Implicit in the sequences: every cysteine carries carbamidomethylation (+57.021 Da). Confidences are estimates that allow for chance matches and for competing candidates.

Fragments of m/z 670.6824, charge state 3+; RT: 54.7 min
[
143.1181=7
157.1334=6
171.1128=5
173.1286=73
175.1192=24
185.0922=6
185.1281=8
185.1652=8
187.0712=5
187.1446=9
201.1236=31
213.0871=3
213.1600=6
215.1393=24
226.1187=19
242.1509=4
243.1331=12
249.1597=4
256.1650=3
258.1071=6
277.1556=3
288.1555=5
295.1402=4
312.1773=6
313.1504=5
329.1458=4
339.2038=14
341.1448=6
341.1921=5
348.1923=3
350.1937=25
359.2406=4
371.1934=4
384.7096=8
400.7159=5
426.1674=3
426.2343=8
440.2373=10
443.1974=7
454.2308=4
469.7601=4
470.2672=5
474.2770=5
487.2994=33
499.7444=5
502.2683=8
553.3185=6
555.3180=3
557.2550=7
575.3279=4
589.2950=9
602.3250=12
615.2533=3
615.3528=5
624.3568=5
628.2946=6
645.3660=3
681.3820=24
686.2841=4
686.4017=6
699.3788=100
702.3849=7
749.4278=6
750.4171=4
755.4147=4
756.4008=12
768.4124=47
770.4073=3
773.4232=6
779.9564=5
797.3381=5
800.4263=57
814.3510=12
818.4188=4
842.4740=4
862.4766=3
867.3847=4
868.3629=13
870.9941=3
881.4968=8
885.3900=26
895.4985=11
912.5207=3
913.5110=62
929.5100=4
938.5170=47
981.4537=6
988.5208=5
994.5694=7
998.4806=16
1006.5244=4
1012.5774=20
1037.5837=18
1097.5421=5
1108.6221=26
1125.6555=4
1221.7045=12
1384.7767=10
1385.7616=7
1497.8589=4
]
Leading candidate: LEENAAADALVLTPDQLAR
Certainty: 90%
PTMs: none
Formula: C86H144N24O31
Theoretical neutral mass: 2009.0429 Da
Backbone bonds with an ion: 13 of 18
Measured neutral mass: 2009.025 Da
Residues whose order the peaks leave open: L1-E2, E3-A5, A7-D8, L17-A18
Peak identities: y6 = 699.3788 | y8 = 913.5110 | y7 = 800.4263 | y4 = 487.2994 | y10-NH3 = 1108.6221 | b9 = 885.3900 | y6++ = 350.1937 | a2 = 215.1393 | y1 = 175.1192 | y9 = 1012.5774 | b10 = 998.4806 | b9-NH3 = 868.3629 | b2 = 243.1331 | b8 = 814.3510 | y5 = 602.3250 | y8-H2O = 895.4985 | int. AL = 185.1281 | int. LV-CO = 185.1652 | b5 = 557.2550 | y9-H2O = 994.5694 | int. LV = 213.1600 | b6 = 628.2946 | b10-NH3 = 981.4537 | int. AAD = 258.1071 | int. AL-CO = 157.1334 | int. PDQ = 341.1448 | int. PD-CO = 185.0922 | y6-H2O++ = 341.1921 | y7++ = 400.7159 | y4-NH3 = 470.2672 | b11 = 1097.5421 | int. AD = 187.0712 | b8-NH3 = 797.3381 | b9-H2O = 867.3847 | int. AAAD = 329.1458 | int. PDQL = 454.2308 | y10 = 1125.6555 | int. QL = 242.1509 | int. ADAL = 371.1934 | y3 = 359.2406 | int. PD = 213.0871

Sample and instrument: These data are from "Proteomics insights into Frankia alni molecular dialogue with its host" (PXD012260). The sample was taken from Frankia alni ACN14a. Conditions of this sample: strain: ACN14a. Proteolysis was carried out with trypsin. The peptides were measured on Q Exactive.